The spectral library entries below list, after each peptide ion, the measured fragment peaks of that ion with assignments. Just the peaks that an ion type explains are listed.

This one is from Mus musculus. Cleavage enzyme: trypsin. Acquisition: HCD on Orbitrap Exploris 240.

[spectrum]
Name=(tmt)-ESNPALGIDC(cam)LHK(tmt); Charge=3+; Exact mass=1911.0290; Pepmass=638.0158
mass/charge	rel. int.	assignment
110.071	35	immonium H
133.043	10	immonium C(cam)
230.169	44	tag ion
257.170	30	y(2)²⁺
276.065	5	DC(cam) internal
313.712	4	y(3)²⁺
359.212	8	b(1)
376.275	55	y(1)
393.728	7	y(4)²⁺
446.243	7	b(2)
451.241	6	y(5)²⁺
513.334	59	y(2)
536.295	6	y(7)²⁺
560.287	100	b(3)
626.419	14	y(3)
657.341	6	b(4)
676.881	4	y(10)²⁺
700.382	9	a(5)
728.376	49	b(5)
786.449	14	y(4)
813.466	6	a(6)
841.459	22	b(6)
898.482	39	b(7)
901.474	27	y(5)
1071.581	15	y(7)
1126.593	8	b(9)
1184.667	5	y(8)
P(correct): 99%

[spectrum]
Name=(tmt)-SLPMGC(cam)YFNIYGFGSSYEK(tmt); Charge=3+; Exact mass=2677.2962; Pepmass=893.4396
mass/charge	rel. int.	assignment
120.081	89	immonium F
133.043	33	immonium C(cam)
136.076	88	immonium Y
230.170	87	tag ion
376.276	100	y(1)
430.287	21	b(2)
505.317	20	y(2)
668.381	13	y(3)
715.403	15	b(5)
755.414	23	y(4)
875.431	56	b(6)
899.468	33	y(6)
1038.495	41	b(7)
1103.552	23	y(8)
1266.616	19	y(9)
1299.604	27	b(9)
P(correct): 99%

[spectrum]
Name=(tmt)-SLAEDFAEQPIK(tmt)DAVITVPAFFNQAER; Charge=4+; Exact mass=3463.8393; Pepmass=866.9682
mass/charge	rel. int.	assignment
120.081	52	immonium F
141.102	7	PA-CO internal
169.097	10	PA internal
173.092	3	AE-CO internal
175.119	8	y(1)
197.128	4	VP internal
201.087	9	AE internal
230.170	12	tag ion
316.165	4	PAF internal
413.272	3	VITV internal
430.286	5	b(2)
501.322	8	b(3)
540.266	10	y(9)²⁺
544.329	3	K(tmt)DA internal
568.402	5	PIK(tmt) internal
617.299	6	y(5)
630.365	9	b(4)
643.397	3	K(tmt)DAV internal
683.428	12	PIK(tmt)D internal
745.392	64	b(5)
754.464	15	PIK(tmt)DA internal
764.367	9	y(6)
853.533	14	PIK(tmt)DAV internal
892.460	30	b(6)
911.435	13	y(7)
952.013	14	b(13)²⁺
963.497	26	b(7)
982.472	9	y(8)
987.531	17	b(14)²⁺
1037.066	15	b(15)²⁺
1062.498	5	y(9)-NH3
1079.525	100	y(9)
1092.539	22	b(8)
1123.128	5	y(18)²⁺
1135.126	11	b(17)-H2O²⁺
1178.586	4	y(10)
1220.597	12	b(9)
1279.640	6	y(11)
1392.728	3	y(12)
P(correct): 99%